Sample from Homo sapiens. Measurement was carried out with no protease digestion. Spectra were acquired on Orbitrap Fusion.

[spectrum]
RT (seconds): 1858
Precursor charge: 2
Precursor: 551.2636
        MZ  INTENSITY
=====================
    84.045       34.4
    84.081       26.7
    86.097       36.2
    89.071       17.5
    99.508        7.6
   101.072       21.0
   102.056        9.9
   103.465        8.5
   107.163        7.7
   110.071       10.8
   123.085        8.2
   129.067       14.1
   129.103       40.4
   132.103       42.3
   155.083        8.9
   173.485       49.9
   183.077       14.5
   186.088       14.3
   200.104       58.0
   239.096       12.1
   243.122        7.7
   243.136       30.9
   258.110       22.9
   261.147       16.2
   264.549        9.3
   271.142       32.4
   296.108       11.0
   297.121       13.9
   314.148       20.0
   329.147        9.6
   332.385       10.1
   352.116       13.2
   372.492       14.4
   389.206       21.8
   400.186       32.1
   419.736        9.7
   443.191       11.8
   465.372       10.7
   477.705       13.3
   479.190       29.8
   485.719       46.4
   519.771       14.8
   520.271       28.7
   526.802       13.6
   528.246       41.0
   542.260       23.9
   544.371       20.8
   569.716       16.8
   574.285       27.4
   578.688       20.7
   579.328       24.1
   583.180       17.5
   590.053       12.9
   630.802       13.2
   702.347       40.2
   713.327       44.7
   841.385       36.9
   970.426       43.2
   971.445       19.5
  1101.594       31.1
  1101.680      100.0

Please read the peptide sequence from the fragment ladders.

With m/z 551.2636 and charge 2+, the precursor has a neutral mass of 1100.513 Da.

y ladder from the C-terminus, baseline water + proton = 19.018:
y1 132.103: +113.085 = L/I
y2 261.147: +129.044 = E
y3 389.206: +128.059 = Q
y5 574.285: +185.079 = possibly A + N, or G + Q
y6 702.347: +128.062 = Q
Subtract the last y ion from the whole peptide (MH+): 399.17 = a gap of unknown composition

Start at 1.007 (a proton) and follow the b series from the N-terminus:
b2 200.104: +199.097 = possibly A + Q
b3 271.142: +71.038 = A
b4 400.186: +129.044 = E
b5 528.246: +128.060 = Q
b7 713.327: +185.081 = possibly A + N, or G + Q
b8 841.385: +128.058 = Q
b9 970.426: +129.041 = E
Mass difference, last b ion to MH+ minus H2O: 113.08 = L/I

These steps get as far as [199.097]AEQ[185.081]QEL, leaving the gaps open. Read L as L or I.

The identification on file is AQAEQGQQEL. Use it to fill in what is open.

199.097: AQ, 199.096 by calculation
185.081: GQ, 185.080 by calculation
The whole peptide comes to 1100.510 Da, against 1100.513 measured.

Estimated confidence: 99%
Interpreted peaks:
mz,ion
200.104,b(2)
713.327,b(7)
970.426,b(9)
132.103,y(1)
528.246,b(5)
702.347,y(6)
841.385,b(8)
86.097,Imm-L/I
84.045,Imm-E-18
271.142,b(3)
400.186,b(4)
243.136,y(2)-18
574.285,y(5)
542.260,prec-18(2+)
389.206,y(3)
101.072,Imm-Q
314.148,QGQ internal
261.147,y(2)
183.077,b(2)-17
443.191,EQGQ internal
102.056,Imm-E
329.147,QAE internal